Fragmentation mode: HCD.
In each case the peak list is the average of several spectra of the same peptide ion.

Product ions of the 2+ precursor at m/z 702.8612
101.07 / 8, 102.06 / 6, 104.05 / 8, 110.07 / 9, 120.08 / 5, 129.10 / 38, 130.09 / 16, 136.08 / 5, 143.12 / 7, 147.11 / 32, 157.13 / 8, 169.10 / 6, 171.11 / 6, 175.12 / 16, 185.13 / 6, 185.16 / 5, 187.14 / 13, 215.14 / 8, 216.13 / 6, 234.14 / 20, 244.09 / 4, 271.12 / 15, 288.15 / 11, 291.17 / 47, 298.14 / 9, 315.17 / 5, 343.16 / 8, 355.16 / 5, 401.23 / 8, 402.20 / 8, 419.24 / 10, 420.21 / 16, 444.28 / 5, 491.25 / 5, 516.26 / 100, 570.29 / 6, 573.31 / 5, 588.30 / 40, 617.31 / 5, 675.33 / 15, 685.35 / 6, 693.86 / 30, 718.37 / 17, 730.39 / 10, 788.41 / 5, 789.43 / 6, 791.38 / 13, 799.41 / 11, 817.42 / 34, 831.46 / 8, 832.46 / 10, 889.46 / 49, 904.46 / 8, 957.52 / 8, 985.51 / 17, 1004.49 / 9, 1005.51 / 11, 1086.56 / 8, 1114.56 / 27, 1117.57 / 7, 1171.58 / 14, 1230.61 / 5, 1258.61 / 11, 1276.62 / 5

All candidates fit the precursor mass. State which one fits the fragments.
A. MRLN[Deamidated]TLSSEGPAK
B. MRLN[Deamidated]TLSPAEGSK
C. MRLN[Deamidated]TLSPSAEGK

Candidate B: MRLN[Deamidated]TLSPAEGSK. Matched fragment ions of the b and y series: 15 for A, 21 for B and 15 for C.

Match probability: 99%
Annotated peaks: b4 at 516.26, y9 at 889.46, y3 at 291.17, y6 at 588.30, y1-H2O at 129.10, b7 at 817.42, y1 at 147.11, parent-H2O++ at 693.86, b10 at 1114.56, y2 at 234.14, b9 at 985.51, y4 at 420.21, y1-NH3 at 130.09, y7 at 675.33, b2-NH3 at 271.12, b11 at 1171.58, int. TL-CO at 187.14, b7-H2O at 799.41, b12 at 1258.61, b2 at 288.15, b6 at 730.39, y10 at 1004.49, int. PAE at 298.14, a10 at 1086.56, b3 at 401.23, imm M at 104.05, int. TL at 215.14, y4-H2O at 402.20, a9 at 957.52, y11 at 1117.57, imm E at 102.06, y2-H2O at 216.13, int. PA at 169.10, a7 at 789.43, y6-H2O at 570.29, a12 at 1230.61, b5 at 617.31, int. PAEG at 355.16, y8 at 788.41, y5 at 491.25